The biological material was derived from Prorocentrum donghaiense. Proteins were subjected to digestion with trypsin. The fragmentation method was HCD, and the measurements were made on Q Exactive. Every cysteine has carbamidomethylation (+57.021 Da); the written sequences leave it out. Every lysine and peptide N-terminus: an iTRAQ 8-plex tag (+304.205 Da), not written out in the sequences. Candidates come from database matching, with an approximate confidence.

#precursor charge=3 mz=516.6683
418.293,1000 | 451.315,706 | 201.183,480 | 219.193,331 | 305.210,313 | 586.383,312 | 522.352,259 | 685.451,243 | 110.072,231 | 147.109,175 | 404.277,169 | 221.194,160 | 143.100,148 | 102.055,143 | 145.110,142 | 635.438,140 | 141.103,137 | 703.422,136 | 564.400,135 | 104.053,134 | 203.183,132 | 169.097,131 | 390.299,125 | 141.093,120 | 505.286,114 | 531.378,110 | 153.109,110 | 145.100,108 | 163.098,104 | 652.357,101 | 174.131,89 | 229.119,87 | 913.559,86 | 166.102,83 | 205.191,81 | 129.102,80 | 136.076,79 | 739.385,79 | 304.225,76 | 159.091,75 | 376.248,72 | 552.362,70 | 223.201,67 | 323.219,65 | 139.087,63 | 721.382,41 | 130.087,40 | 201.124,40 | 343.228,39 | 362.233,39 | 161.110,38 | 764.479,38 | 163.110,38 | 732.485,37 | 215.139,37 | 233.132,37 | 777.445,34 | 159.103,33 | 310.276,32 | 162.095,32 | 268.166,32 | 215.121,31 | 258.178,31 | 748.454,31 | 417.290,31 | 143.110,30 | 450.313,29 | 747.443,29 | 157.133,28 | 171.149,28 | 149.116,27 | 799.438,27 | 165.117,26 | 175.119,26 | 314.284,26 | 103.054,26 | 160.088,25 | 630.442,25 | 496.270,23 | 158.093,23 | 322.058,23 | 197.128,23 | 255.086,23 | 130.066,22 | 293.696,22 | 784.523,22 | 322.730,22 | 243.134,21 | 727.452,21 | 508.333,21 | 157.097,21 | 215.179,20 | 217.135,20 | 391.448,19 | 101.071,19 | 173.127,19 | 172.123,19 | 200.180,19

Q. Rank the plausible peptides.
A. IPAVVELAK (prob. 99%)

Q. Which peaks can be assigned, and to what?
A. y1 at 451.315; y2 at 522.352; y3 at 635.438; y4 at 764.479; b1 at 418.293; b3 at 586.383; b4 at 685.451; b5 at 784.523; b6 at 913.559; a1 at 390.299; int(PAV) at 268.166; int(PAVVE) at 496.270; imm E at 102.055; tag ion at 305.210

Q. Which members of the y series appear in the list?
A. y1, y2, y3 and y4.

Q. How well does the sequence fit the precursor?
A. The m/z should be 516.6709 in theory, so the error is -5.0 ppm.

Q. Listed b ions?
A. b1, b3, b4, b5 and b6.

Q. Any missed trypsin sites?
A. No missed cleavages.